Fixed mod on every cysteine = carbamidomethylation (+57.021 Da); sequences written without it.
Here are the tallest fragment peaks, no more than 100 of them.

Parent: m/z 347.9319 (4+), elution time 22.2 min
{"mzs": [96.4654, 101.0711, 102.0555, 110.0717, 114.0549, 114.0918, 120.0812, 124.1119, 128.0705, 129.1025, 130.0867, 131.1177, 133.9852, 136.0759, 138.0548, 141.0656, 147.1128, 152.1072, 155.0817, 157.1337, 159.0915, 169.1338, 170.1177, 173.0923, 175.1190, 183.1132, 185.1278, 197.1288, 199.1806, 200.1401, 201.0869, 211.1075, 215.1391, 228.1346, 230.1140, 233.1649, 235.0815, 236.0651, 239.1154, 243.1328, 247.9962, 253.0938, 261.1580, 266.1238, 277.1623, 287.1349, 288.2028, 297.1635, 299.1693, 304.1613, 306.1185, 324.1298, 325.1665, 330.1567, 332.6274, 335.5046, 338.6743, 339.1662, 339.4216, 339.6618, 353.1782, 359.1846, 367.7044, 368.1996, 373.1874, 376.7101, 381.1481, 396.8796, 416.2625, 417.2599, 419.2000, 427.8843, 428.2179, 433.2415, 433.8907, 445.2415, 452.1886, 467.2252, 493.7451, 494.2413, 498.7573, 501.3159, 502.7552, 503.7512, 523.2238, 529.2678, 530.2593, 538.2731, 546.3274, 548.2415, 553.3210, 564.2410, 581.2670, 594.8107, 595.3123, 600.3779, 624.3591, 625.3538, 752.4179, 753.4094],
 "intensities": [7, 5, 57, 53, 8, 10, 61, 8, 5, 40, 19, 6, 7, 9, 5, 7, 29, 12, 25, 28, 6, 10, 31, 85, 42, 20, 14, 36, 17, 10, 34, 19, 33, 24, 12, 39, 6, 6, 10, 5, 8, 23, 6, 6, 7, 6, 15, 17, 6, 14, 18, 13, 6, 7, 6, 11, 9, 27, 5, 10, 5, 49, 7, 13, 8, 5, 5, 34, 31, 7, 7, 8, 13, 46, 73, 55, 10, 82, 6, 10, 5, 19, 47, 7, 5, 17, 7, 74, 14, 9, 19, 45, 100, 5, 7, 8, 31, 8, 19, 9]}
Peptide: AELADHQAHQIR [very strong]
Chemical formula: C58H93N21O19; Precursor mass error: +2.0 ppm; Share of listed intensity explained: 38%; Backbone bonds with an ion: 10 of 11; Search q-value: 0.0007
Fragment assignments: y1 = 175.1190, y2 = 288.2028, y3 = 416.2625, y4 = 553.3210, y4^2 = 277.1623, y5 = 624.3591, y6 = 752.4179, y6^2 = 376.7101, y7^2 = 445.2415, y7^3 = 297.1635, y8^2 = 502.7552, y8^3 = 335.5046, y9^2 = 538.2731, y9^3 = 359.1846, y10^2 = 594.8107, y10^3 = 396.8796, b2 = 201.0869, y6-17^2 = 368.1996, y8-18^2 = 493.7451, y8-17^2 = 494.2413, y9-18^2 = 529.2678, a2 = 173.0923, ADH internal = 324.1298, ADHQ internal = 452.1886, Imm-Q = 101.0711, Imm-E = 102.0555, Imm-H = 110.0717, y10^2 isotope = 595.3123

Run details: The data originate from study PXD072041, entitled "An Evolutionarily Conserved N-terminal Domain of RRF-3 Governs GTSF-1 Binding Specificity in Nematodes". The study covers Caenorhabditis briggsae and Pristionchus pacificus. The sample: material: whole animals (gravid adults); genotype: wild type; treatment: IgG control (rabbit IgG); time: adult; extract: immunoprecipitation. Proteins were cut into peptides with trypsin. Spectra were recorded on Q Exactive Plus using HCD fragmentation.